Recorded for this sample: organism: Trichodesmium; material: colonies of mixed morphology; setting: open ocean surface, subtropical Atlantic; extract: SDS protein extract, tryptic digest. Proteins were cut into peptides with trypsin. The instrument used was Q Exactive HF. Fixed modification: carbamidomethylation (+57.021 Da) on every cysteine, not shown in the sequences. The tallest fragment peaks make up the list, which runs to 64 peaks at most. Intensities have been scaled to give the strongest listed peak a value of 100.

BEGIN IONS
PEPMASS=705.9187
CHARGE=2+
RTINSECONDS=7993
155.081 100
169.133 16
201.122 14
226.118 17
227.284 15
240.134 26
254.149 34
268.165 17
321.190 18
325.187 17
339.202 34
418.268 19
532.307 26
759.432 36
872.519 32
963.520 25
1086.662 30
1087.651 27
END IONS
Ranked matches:
  GPVATLLVQNGTLK (confidence 0.99)
Mods: none
Calculated mass: 1409.8242 Da
Explained intensity: 62%
Backbone bonds with an ion: 7 of 13
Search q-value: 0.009
Interpreted peaks:
y4	418.268
y5	532.307
y7	759.432
y8	872.519
y10	1086.662
b2	155.081
b3	254.149
b4	325.187
PVA internal	268.165